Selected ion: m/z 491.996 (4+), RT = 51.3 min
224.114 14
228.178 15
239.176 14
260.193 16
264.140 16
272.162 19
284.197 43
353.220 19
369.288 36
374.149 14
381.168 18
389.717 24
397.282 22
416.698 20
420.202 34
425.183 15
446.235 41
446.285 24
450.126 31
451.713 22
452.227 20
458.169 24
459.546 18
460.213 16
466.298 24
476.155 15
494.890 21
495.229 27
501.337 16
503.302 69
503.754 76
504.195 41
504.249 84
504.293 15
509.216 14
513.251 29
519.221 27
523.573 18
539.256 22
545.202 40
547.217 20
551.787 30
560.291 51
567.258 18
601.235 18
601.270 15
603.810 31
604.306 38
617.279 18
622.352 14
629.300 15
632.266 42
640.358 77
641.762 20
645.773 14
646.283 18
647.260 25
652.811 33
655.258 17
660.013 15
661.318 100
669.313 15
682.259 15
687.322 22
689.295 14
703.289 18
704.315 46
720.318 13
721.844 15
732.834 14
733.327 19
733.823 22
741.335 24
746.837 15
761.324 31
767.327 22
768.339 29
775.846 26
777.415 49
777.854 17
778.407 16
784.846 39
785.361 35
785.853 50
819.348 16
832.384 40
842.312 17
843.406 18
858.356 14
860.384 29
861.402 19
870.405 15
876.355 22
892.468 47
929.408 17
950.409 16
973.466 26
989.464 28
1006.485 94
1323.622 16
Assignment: LIGLSC[+57.0215]DSLDNHHGWIK (0.50) / LIGLSC[+57.0215]DSIDNHHGWIK (0.50)
Peak assignments, assuming the first:
260.19: y2
284.20: b3
369.29: a4
381.17: internal HGW
397.28: b4
446.24: y7^2+
446.29: y3
466.30: b5-H2O
495.23: y8-NH3^2+
503.30: y4
503.75: y8^2+
504.20: internal DNHH
523.57: y13^3+
560.29: y9^2+
603.81: y10^2+
604.31: y10^2+ iso1
640.36: y5
652.81: y11-NH3^2+
661.32: y11^2+
732.83: y12-NH3^2+
741.34: y12^2+
775.85: y13-H2O^2+
777.42: y6
784.85: y13^2+
832.38: y14-H2O^2+
861.40: y15-NH3^2+
989.46: y8-NH3
1006.49: y8

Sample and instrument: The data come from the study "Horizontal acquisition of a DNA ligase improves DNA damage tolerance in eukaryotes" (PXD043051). The sample derives from Adineta vaga. Experimental condition: material: whole animal soluble protein extract. For digestion, trypsin was used. Measurements were performed with timsTOF Pro as the instrument.